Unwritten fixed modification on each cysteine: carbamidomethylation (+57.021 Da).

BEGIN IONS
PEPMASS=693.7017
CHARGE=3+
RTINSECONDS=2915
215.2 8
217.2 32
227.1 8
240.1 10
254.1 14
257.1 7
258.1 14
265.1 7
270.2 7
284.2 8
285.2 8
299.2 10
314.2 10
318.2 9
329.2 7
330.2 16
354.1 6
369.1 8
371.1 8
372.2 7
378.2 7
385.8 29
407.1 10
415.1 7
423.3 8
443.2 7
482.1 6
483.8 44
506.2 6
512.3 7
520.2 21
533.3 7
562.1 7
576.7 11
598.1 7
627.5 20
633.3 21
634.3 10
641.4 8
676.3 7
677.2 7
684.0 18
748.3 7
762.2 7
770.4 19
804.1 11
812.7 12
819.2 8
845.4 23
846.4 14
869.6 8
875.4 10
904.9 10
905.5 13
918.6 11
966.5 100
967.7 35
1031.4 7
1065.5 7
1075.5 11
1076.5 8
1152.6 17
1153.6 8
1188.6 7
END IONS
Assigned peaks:
| m/z | ion |
|---|---|
| 748.3 | y7 |
| 845.4 | y8 +P |
| 423.3 | y8(2+) |
| 1075.5 | y10 +TE |
| 1188.6 | y11 +L |
| 819.2 | y15(2+) |
| 875.4 | y16(2+) +L |
| 217.2 | b2 +SE |
| 330.2 | b3 +L |
| 443.2 | b4 +L |
| 966.5 | b18(2+) |
| 257.1 | y2-18 |
| 258.1 | y2-17 or b5(2+) |
| 846.4 | y8 13C |
| 1076.5 | y10 13C |
First choice: SELLATYLLTEPGADTEKK (confidence 0.90)
PTMs: none | Monoisotopic mass: 2078.0783 Da | Precursor error: +2.4 ppm | Explained intensity: 33% | Backbone bonds with an ion: 8 of 18 | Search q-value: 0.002 | Organism: Bacillus subtilis | Order taken from the database: S1-E2, A5-L8, T10-E11, G13-K18

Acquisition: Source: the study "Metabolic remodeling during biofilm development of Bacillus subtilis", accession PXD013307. This sample is of Bacillus subtilis subsp. subtilis NCIB 3610 = ATCC 6051 = DSM 10 origin. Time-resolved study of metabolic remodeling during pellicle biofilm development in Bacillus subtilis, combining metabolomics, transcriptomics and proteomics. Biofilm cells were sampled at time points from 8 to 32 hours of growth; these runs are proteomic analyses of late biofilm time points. The digestion used trypsin. Fragmentation method: HCD. Expect fragment mass errors of up to 0.5 m/z.